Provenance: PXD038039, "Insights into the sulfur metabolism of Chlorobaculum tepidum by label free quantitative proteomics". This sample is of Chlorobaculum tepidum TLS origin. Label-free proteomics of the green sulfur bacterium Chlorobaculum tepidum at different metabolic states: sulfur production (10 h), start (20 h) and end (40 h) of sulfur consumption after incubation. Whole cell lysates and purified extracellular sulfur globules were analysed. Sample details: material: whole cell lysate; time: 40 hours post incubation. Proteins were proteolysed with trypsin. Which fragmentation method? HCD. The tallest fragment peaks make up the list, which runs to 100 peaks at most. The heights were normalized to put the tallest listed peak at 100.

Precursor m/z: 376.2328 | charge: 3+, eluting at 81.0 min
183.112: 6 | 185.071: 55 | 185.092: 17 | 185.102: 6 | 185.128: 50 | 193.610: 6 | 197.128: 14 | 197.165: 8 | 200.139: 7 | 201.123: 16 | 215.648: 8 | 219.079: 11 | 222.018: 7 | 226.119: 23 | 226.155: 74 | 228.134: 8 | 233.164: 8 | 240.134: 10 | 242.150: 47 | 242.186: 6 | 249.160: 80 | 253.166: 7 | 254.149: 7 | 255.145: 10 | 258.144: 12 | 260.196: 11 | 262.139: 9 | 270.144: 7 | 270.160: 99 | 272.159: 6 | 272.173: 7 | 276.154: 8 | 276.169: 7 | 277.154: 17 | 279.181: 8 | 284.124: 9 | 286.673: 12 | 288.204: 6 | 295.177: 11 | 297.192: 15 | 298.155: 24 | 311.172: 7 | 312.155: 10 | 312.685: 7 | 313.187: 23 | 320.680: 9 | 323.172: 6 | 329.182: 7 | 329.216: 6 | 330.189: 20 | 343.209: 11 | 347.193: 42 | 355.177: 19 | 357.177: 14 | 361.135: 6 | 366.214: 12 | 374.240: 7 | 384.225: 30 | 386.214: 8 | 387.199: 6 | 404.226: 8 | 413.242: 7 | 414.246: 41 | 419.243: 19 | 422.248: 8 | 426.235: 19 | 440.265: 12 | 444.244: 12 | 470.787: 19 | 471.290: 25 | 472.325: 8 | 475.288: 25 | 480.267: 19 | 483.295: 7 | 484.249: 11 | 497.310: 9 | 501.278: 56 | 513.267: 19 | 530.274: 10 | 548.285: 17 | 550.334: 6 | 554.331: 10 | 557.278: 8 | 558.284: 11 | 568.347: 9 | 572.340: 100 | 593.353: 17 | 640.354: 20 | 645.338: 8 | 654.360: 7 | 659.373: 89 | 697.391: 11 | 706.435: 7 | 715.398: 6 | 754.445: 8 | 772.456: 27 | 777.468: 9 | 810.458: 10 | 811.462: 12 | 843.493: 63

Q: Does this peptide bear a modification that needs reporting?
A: Nope.

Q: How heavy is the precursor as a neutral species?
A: 1125.677 Da, the result of (m/z minus 1.00728) times 3.

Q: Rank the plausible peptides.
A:
* LGIALSPKAEK: 99%

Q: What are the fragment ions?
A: y5 = 572.340, y6 = 659.373, y8 = 843.493, int(GIA) = 242.150, y3 = 347.193, int(SPKA) = 384.225, y7 = 772.456, y4 = 475.288, int(SPK) = 313.187, y6++ = 330.189, int(PKAE) = 426.235, int(PKA) = 297.192, y2-H2O = 258.144, y5++ = 286.673, int(SPK-H2O) = 295.177, y5-H2O = 554.331, y8++ = 422.248, y2 = 276.154, y7-H2O = 754.445, y8-H2O++ = 413.242, int(ALS-H2O) = 254.149, y3-H2O = 329.182, int(ALS) = 272.159
Likely co-fragmented peptide: M(ox)AMALLHAPR (3+), giving b2 = 219.079, y2 = 272.173, y3 = 343.209, y4 = 480.267, y5 = 593.353, y6 = 706.435, y7 = 777.468